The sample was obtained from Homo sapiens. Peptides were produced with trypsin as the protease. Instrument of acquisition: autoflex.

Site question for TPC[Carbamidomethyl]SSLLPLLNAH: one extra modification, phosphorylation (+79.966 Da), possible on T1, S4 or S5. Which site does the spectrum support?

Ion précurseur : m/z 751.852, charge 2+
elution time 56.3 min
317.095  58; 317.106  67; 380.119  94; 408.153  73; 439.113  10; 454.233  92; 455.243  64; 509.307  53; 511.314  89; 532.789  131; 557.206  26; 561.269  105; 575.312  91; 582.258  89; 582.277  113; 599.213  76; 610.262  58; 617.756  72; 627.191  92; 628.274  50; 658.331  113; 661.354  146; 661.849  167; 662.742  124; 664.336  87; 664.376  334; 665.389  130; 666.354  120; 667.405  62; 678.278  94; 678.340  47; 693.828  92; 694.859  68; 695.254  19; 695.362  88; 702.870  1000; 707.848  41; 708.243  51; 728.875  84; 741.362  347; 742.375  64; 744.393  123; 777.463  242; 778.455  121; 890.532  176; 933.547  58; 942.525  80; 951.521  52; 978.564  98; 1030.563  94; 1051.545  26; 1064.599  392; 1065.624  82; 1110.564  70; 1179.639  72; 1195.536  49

Ion(s) b3 at 439.113 and y12^2+ at 661.354: match for T1, no match for S4. b3 at 439.113 and y12^2+ at 661.354 can be matched with the modification on T1, but not with it on S5. The site is T1, that is, T[Phospho]PC[Carbamidomethyl]SSLLPLLNAH.

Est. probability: 98%
Annotation: [(439.113, "b3"), (454.233, "y4"), (509.307, "int. PLLNA"), (628.274, "b6-H3PO4"), (661.354, "y12^2+"), (664.376, "y6"), (702.870, "parent-H3PO4^2+"), (708.243, "b6-H2O"), (741.362, "b7-H3PO4"), (777.463, "y7"), (890.532, "y8"), (1064.599, "y10")]